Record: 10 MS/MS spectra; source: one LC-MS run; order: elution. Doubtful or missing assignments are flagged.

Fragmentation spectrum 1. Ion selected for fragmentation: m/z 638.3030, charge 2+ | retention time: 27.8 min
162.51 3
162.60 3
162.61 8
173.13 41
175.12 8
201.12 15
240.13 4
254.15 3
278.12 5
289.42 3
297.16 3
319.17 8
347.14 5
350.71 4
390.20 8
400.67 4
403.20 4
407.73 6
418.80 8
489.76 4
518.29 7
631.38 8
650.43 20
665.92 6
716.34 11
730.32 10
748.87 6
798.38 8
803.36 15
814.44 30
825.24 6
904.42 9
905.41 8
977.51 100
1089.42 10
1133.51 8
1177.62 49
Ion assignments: 390.20 [y3 +NEK], 518.29 [y4 +K], 631.38 [y5 +I], 798.38 [y6 +S(+79.97)], 201.12 [b2 +SL], 350.71 [y6-H3PO4²⁺], 814.44 [y7-H3PO4], 407.73 [y7-H3PO4²⁺], 977.51 [y8-H3PO4], 173.13 [a2], 278.12 [int. YN]
Matches:
* SLYNS(+79.97)IKNEK - 99%
Elemental formula: C52H87N14O21P

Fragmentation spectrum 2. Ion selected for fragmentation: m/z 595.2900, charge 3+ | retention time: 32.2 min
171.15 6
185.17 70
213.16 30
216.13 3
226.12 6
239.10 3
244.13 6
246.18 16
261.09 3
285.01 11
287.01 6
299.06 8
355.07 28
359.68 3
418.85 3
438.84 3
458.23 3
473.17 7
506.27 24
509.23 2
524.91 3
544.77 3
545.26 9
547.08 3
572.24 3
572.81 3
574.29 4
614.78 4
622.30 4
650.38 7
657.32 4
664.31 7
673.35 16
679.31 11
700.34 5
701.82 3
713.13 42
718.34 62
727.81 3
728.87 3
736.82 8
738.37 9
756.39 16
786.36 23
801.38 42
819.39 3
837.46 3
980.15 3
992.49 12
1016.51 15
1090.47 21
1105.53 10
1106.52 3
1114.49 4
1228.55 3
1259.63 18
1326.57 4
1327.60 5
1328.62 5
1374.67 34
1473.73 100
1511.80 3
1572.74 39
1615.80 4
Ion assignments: 246.18 [y2 +VK], 506.27 [y4 +ME], 718.34 [y6 +PD], 359.68 [y6²⁺], 1114.49 [y9 +SKT(+79.97)], 679.31 [y11²⁺ +DK], 736.82 [y12²⁺ +D], 786.36 [y13²⁺ +V], 213.16 [b2 +IV], 700.34 [y6-H2O], 801.38 [y7-H3PO4], 1016.51 [y9-H3PO4], 572.81 [y10-H3PO4²⁺], 1259.63 [y11-H3PO4], 1374.67 [y12-H3PO4], 727.81 [y12-H2O²⁺], 1473.73 [y13-H3PO4], 185.17 [a2], 216.13 [int. KS], 244.13 [int. DK], 261.09 [int. ME], 458.23 [int. VDDK], 473.17 [int. PDME]
Matches:
* IVVDDKSKT(+79.97)PDMEVK - 65%
* IVVDDKS(+79.97)KTPDMEVK - 35%
These differ only in where the modification sits.

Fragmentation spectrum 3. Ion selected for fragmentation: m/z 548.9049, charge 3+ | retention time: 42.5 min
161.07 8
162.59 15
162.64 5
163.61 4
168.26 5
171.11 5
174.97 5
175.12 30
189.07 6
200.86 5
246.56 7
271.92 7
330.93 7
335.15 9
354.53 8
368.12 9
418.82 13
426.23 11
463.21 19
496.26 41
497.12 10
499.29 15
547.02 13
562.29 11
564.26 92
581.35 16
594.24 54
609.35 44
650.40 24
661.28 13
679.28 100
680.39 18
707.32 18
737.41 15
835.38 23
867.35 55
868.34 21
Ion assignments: 175.12 [y1 +R], 335.15 [y2 +C(+57.02)], 463.21 [y3 +Q], 564.26 [y4 +T], 679.28 [y5 +D], 867.35 [y7 +GM], 594.24 [b5], 707.32 [b6 +L], 835.38 [b8 +AG], 661.28 [y5-H2O], 496.26 [b5-H3PO4], 609.35 [b6-H3PO4], 680.39 [b7-H3PO4], 737.41 [b8-H3PO4], 161.07 [int. GM-CO], 171.11 [int. GL], 189.07 [int. GM]
Matches:
* RNS(+79.97)VGLAGMDTQC(+57.02)R - 99%
Elemental formula: C60H106N23O25PS2

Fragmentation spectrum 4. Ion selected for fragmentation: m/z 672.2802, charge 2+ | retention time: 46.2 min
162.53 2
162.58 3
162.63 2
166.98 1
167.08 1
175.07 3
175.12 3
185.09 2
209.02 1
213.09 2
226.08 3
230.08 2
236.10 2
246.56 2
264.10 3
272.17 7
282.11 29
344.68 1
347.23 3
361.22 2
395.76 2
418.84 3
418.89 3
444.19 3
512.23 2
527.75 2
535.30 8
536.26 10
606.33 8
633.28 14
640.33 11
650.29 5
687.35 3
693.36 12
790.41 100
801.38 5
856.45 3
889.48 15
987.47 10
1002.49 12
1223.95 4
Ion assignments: 347.23 [y3 +SLK], 606.33 [y5 +C(+57.02)V], 693.36 [y6 +S], 790.41 [y7 +P], 1002.49 [y9 +PD], 175.07 [b2 +SS], 536.26 [y10-H3PO4²⁺], 167.08 [int. PS-H2O], 185.09 [int. PS], 213.09 [int. PD], 444.19 [int. PSC(+57.02)V]
Matches:
* SSS(+79.97)PDPSC(+57.02)VSLK - 99%
Elemental formula: C51H87N14O24PS

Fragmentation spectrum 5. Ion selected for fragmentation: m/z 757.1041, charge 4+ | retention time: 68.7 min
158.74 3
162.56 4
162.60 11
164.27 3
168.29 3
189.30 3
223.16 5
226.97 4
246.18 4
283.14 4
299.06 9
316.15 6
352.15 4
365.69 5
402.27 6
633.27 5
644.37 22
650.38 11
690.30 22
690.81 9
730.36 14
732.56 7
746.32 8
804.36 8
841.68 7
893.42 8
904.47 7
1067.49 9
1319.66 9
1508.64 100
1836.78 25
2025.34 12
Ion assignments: 246.18 [y2 +VK], 402.27 [y4 +GV], 644.37 [y6 +NQ], 316.15 [b6²⁺], 730.36 [b7 +V], 365.69 [b7²⁺], 893.42 [b8 +Y], 633.27 [b11²⁺ +ENE], 690.30 [b12²⁺ +N], 1508.64 [b13 +E], 804.36 [b14²⁺ +V], 1836.78 [b17 +GDG], 746.32 [b13-NH3²⁺], 223.16 [a2]
Matches:
* HIDGAHVYENENEVGDGVDAM(+15.99)INQGVVK - 90%
Elemental formula: C127H197N37O47S

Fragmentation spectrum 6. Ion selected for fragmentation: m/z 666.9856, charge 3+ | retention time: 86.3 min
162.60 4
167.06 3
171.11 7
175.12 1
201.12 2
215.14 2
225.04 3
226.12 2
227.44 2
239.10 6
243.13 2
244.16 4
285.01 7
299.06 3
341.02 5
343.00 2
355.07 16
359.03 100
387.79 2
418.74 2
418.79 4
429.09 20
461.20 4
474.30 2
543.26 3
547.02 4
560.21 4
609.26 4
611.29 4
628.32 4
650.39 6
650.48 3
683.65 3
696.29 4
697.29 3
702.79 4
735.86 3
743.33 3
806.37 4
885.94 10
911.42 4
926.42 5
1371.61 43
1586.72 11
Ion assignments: 244.16 [y2 +PK], 609.26 [y5 +PTS(+79.97)], 696.29 [y6 +S], 911.42 [y8 +SK], 1371.61 [y12], 743.33 [y13²⁺ +N], 1586.72 [y14 +T], 171.11 [b2 +LG], 628.32 [b6], 806.37 [y7-H2O], 735.86 [b14-NH3²⁺], 461.20 [int. PFTD]
Matches:
* LGLETNPFTDSKSPTS(+79.97)PK - 75%
* LGLETNPFTDSKSPT(+79.97)SPK - 10%
* something unlisted - 15%
These differ only in where the modification sits.

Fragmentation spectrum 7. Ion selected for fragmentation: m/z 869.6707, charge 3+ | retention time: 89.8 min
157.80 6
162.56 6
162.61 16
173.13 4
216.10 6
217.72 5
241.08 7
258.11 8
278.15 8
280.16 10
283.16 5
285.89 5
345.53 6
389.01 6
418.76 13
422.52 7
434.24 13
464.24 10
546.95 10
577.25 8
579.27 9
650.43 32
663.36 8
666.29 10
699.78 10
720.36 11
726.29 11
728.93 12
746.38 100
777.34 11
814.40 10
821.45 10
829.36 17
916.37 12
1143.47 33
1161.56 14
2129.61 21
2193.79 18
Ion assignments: 278.15 [y2 +MK], 464.24 [y3 +W], 579.27 [y4 +D], 666.29 [y5 +S], 829.36 [y6 +Y], 814.40 [b7], 1143.47 [y10-H3PO4]
Matches:
* KVAEQEEEQS(+79.97)QGS(+79.97)TSYSDWMK - 50%
* KVAEQEEEQS(+79.97)QGSTS(+79.97)YSDWMK - 20%
* KVAEQEEEQS(+79.97)QGST(+79.97)SYSDWMK - 15%
* something unlisted - 15%
These differ only in where the modification sits.

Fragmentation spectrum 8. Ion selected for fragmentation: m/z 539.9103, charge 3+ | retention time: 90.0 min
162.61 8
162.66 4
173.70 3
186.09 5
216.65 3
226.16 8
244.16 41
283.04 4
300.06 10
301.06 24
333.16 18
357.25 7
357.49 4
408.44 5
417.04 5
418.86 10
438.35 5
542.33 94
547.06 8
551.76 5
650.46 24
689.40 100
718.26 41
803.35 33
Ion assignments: 244.16 [y2 +PK], 357.25 [y3 +L], 542.33 [y5 +GQ], 689.40 [y6 +F], 226.16 [y2-H2O], 718.26 [b7-H3PO4], 186.09 [int. GQ], 333.16 [int. FGQ]
Matches:
* GDMKGS(+79.97)C(+57.02)LFGQLPK - 90%
Elemental formula: C66H109N18O23PS2

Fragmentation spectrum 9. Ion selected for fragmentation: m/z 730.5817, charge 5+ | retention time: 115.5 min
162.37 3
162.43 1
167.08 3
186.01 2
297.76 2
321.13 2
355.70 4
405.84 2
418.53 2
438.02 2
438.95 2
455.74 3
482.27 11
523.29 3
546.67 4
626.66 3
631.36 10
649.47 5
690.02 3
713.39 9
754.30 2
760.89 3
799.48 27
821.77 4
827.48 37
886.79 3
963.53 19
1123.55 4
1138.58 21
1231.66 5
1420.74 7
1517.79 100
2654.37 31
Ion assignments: 963.53 [y9], 482.27 [y9²⁺], 1123.55 [y10 +C(+57.02)], 1420.74 [y13 +PLS], 1517.79 [y14 +P], 631.36 [b5], 827.48 [b7 +PV], 355.70 [b6-H2O²⁺], 799.48 [a7]
Matches:
* RYPLTPVPS(+79.97)PPSTPHPTLIPPLSC(+57.02)PPHVGSLTR - 30%
* RYPLTPVPSPPST(+79.97)PHPTLIPPLSC(+57.02)PPHVGSLTR - 15%
* RYPLTPVPSPPS(+79.97)TPHPTLIPPLSC(+57.02)PPHVGSLTR - 5%
* RYPLTPVPSPPSTPHPT(+79.97)LIPPLSC(+57.02)PPHVGSLTR - 5%
* something unlisted - 45%
These differ only in where the modification sits.

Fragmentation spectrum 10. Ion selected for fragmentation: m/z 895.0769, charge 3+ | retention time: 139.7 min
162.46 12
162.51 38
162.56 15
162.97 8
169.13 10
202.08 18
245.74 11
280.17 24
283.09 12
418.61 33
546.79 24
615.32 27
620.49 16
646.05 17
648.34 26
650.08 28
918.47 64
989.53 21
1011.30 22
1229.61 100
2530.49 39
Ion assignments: 648.34 [y5], 918.47 [y8 +NGV], 1229.61 [y11 +PDV], 615.32 [y11²⁺], 202.08 [b2 +SN]
Matches:
* SNT(+79.97)PVMVDGKDVMPDVNGVLEQMK - 60%
* something unlisted - 40%

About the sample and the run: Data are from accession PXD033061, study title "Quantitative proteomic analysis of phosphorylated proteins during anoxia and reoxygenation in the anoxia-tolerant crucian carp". The specimen is from Carassius carassius. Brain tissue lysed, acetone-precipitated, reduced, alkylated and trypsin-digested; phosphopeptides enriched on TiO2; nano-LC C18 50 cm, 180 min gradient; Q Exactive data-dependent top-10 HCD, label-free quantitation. Proteins were subjected to digestion with trypsin. The experiment used Q Exactive as its mass spectrometer.